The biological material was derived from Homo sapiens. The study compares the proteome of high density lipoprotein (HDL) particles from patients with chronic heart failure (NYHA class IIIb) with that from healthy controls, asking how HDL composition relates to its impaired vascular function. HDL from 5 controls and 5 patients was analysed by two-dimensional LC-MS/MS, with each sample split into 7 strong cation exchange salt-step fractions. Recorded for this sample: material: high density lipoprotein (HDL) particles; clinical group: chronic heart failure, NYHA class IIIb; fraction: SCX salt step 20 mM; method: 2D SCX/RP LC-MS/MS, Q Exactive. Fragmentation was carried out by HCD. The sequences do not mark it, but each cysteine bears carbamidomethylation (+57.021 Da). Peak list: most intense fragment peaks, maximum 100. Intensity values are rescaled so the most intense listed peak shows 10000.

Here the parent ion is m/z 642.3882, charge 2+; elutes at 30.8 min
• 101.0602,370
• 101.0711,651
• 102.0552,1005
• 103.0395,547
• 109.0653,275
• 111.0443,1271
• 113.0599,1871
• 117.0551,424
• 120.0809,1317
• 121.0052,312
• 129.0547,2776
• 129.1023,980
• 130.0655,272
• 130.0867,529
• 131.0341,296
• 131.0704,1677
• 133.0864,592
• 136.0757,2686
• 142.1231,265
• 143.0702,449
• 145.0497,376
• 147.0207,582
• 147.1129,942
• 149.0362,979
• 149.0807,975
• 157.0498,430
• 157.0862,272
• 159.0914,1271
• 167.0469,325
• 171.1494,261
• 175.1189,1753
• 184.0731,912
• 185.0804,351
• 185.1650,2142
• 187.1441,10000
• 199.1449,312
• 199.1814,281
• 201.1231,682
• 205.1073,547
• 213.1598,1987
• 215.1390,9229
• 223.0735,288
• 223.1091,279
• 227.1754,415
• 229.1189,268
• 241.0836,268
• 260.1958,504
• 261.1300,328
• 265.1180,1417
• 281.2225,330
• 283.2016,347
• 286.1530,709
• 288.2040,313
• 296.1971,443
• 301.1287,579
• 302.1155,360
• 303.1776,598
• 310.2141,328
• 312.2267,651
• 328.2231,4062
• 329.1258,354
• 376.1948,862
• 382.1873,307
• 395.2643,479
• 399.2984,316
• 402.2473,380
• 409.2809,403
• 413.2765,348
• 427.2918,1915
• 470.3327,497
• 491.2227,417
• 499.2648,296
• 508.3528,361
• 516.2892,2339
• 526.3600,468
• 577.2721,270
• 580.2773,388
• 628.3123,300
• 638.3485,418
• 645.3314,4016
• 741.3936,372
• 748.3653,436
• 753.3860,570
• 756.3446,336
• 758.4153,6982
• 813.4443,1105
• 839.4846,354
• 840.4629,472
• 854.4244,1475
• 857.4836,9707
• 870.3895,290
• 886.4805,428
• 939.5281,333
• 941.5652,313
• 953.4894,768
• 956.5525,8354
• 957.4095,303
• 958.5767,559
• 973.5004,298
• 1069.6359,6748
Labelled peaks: 175.1189 = y1, 303.1776 = y2, 402.2473 = y3, 516.2892 = y4, 645.3314 = y5, 758.4153 = y6, 857.4836 = y7, 956.5525 = y8, 1069.6359 = y9, 215.1390 = b2, 328.2231 = b3, 427.2918 = b4, 526.3600 = b5, 286.1530 = y2-NH3, 499.2648 = y4-NH3, 741.3936 = y6-NH3, 840.4629 = y7-NH3, 939.5281 = y8-NH3, 310.2141 = b3-H2O, 409.2809 = b4-H2O, 508.3528 = b5-H2O, 187.1441 = a2, 399.2984 = a4, 171.1494 = internal VV-CO, 185.1650 = internal IV-CO, 199.1449 = internal VV, 199.1814 = internal II-CO, 213.1598 = internal IV, 227.1754 = internal II, 312.2267 = internal IVV, 101.0711 = Q immonium, 102.0552 = E immonium
Suggested sequence: TIIVVLENVQR, probability 99%
Mods: none; Molecular formula: C57H102N16O17; Precursor error: +0.7 ppm; Bonds covered: 9 of 10; From protein: Apolipoprotein B-100 (APOB, P04114); Position in protein: 2087-2097; Organism: Homo sapiens; Stretches of unproven order: T1-I2